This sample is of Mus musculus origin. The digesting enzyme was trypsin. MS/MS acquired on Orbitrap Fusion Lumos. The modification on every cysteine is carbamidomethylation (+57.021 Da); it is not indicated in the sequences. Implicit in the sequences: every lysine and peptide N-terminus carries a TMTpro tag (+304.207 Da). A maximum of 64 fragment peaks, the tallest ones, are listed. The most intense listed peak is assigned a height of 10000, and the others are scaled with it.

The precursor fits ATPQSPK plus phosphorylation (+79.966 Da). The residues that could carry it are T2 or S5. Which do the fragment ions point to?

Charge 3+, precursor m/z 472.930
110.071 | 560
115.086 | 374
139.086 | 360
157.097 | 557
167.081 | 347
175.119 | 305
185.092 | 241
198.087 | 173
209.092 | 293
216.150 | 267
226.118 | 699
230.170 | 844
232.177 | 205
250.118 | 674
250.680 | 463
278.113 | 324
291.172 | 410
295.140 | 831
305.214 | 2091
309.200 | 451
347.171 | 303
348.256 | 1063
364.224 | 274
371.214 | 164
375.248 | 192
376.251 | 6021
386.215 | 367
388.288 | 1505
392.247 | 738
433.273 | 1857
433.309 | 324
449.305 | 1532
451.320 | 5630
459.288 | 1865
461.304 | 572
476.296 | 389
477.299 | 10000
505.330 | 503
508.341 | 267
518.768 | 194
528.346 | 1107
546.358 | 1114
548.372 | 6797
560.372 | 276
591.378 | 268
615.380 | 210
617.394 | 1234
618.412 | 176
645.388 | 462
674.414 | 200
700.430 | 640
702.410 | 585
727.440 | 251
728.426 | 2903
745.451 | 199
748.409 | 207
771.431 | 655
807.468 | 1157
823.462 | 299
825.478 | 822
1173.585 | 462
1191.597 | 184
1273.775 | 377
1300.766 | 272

A fit to b_2 at 477.299 and b_4 at 702.410 is obtained with S5 and not with T2. Modified at S5: ATPQS(ph)PK.

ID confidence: near certain, 99%
Matched peaks: internal PQ at 226.118; cleaved tag at 305.214; y_3-H3PO4^2+ at 309.200; a_1 at 348.256; b_1 at 376.251; y_1-H2O at 433.309; a_2 at 449.305; y_1 at 451.320; b_2-H2O at 459.288; b_2 at 477.299; a_3 at 546.358; y_2 at 548.372; y_3-H3PO4 at 617.394; a_4 at 674.414; b_4 at 702.410; y_4-H3PO4 at 745.451; b_5-H3PO4 at 771.431